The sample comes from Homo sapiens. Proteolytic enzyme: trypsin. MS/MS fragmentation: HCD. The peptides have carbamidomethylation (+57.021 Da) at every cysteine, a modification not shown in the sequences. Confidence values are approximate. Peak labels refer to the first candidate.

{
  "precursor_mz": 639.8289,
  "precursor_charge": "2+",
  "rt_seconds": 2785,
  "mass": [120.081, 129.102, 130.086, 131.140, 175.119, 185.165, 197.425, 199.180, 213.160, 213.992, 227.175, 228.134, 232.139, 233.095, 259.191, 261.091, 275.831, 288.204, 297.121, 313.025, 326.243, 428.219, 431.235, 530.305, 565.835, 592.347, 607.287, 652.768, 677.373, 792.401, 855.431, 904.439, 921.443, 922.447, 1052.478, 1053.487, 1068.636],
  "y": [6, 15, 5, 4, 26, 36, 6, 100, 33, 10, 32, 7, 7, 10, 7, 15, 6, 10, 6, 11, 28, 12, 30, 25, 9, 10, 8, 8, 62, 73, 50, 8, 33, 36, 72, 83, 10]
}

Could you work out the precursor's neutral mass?
A neutral mass of 1277.643 Da follows from (m/z − 1.00728) × 2.

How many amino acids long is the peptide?
It contains 10 residues.

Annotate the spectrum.
m/z 175.12: y1+ +R
m/z 431.24: y3+ +QQ
m/z 530.31: y4+ +V
m/z 677.37: y5+ +F
m/z 792.40: y6+ +D
m/z 921.44: y7+ +E
m/z 1052.48: y8+ +M
m/z 227.18: b2+ +LI
m/z 199.18: a2+
m/z 228.13: internal VQ
m/z 233.10: internal ME-CO
m/z 261.09: internal ME
m/z 120.08: imm. F
m/z 922.45: y7+ isotope
m/z 1053.49: y8+ isotope

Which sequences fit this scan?
LIMEDFVQQR
Reliability: secure, 99%
Alternatives: nothing close